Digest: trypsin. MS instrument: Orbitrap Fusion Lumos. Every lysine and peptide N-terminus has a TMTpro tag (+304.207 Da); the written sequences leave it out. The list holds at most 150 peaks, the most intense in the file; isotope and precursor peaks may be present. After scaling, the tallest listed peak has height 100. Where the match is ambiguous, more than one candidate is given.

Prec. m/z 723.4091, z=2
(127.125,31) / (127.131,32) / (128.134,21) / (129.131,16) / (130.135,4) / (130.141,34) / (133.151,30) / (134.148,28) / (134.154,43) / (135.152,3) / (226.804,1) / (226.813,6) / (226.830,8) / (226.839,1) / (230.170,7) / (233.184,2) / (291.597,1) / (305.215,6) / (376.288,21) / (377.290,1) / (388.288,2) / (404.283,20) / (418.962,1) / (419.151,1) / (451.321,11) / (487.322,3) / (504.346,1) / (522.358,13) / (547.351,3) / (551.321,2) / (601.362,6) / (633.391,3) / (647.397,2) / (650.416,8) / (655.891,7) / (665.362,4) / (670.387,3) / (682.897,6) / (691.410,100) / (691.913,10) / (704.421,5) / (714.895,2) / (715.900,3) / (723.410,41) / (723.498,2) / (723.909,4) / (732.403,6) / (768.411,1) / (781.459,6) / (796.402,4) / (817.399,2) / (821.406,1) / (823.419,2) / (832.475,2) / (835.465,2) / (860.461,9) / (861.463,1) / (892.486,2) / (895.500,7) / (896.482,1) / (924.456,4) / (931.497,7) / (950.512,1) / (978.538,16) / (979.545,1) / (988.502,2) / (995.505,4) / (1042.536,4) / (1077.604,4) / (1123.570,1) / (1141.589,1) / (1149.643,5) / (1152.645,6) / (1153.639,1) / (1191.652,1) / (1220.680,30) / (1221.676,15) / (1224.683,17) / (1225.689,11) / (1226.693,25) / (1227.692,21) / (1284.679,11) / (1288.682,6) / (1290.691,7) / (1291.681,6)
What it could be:
  VM(ox)NMQAK - 99%
Modified residues: oxidation on M2
Chemical formula: C49[13C]14H110N12[15N]4O17S2
Calculated monoisotopic mass: 1444.8027 Da
Mass error: +0.6 ppm
Bond coverage: 6 of 6
Neutral mass: 1444.804 Da
Peaks accounted for: [(691.41, "prec-CH4SO++"), (134.15, "tag reporter"), (723.41, "prec++"), (130.14, "tag reporter"), (127.13, "tag reporter"), (127.13, "tag reporter"), (133.15, "tag reporter"), (134.15, "tag reporter"), (128.13, "tag reporter"), (376.29, "a1"), (404.28, "b1"), (978.54, "y6-CH4SO"), (129.13, "tag reporter"), (522.36, "y2"), (451.32, "y1"), (691.91, "prec-CH4SO++ isotope"), (860.46, "b5-CH4SO"), (650.42, "y3"), (931.50, "b6-CH4SO"), (895.50, "y5"), (305.22, "tag ion"), (781.46, "y4"), (601.36, "b3-CH4SO"), (732.40, "b4-CH4SO"), (924.46, "b5"), (130.14, "tag reporter"), (796.40, "b4"), (665.36, "b3"), (1042.54, "y6"), (995.51, "b6"), (723.91, "prec++ isotope"), (487.32, "b2-CH4SO"), (633.39, "y3-NH3"), (135.15, "tag reporter"), (551.32, "b2"), (714.90, "prec-NH3++"), (861.46, "b5-CH4SO isotope"), (377.29, "a1 isotope"), (979.55, "y6-CH4SO isotope"), (504.35, "y2-H2O"), (768.41, "a4")]